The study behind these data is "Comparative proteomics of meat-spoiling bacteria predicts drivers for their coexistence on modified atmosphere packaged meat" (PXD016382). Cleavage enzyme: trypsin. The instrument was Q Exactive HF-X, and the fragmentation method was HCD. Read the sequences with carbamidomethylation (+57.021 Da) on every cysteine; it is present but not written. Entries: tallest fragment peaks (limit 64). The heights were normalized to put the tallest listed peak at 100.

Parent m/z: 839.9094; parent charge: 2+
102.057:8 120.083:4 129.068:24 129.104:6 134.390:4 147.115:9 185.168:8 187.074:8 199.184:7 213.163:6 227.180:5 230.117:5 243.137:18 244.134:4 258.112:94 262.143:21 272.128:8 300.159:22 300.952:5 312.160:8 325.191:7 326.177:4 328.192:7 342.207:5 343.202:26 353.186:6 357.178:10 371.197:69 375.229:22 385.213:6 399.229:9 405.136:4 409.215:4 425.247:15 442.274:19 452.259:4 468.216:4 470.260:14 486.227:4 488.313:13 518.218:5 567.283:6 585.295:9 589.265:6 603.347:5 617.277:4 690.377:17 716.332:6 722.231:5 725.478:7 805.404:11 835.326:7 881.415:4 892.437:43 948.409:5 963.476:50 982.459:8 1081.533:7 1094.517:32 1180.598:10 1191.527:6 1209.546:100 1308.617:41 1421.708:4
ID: AGELVDMASDSDIIDK
Posterior probability: 99%
Calculated mass: 1677.7767 Da
Intensity explained: 80%
Backbone bonds with an ion: 14 of 15
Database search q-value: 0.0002
Protein match: Protein RecA (recA, A0AAW9JZW8)
Location: 270-285
Precursor neutral mass: 1677.804 Da
Ion assignments:
102.057 8 imm E
120.083 4 none
129.068 24 b2
129.104 6 y1-H2O
134.390 4 none
147.115 9 y1
185.168 8 internal LV-CO
187.074 8 internal GE
199.184 7 internal II-CO
213.163 6 internal LV
227.180 5 internal II
230.117 5 a3
243.137 18 internal EL
244.134 4 y2-H2O
258.112 94 b3
262.143 21 y2
272.128 8 none
300.159 22 internal GEL
300.952 5 none
312.160 8 none
325.191 7 none
326.177 4 none
328.192 7 internal LVD
342.207 5 internal ELV
343.202 26 a4
353.186 6 b4-H2O
357.178 10 none
371.197 69 b4
375.229 22 y3
385.213 6 none
399.229 9 internal GELV
405.136 4 none
409.215 4 none
425.247 15 none
442.274 19 none
452.259 4 b5-H2O
468.216 4 none
470.260 14 none
486.227 4 none
488.313 13 y4
518.218 5 none
567.283 6 b6-H2O
585.295 9 b6
589.265 6 none
603.347 5 y5
617.277 4 none
690.377 17 y6
716.332 6 b7
722.231 5 none
725.478 7 none
805.404 11 y7
835.326 7 none
881.415 4 none
892.437 43 y8
948.409 5 none
963.476 50 y9
982.459 8 none
1081.533 7 none
1094.517 32 y10
1180.598 10 none
1191.527 6 y11-H2O
1209.546 100 y11
1308.617 41 y12
1421.708 4 y13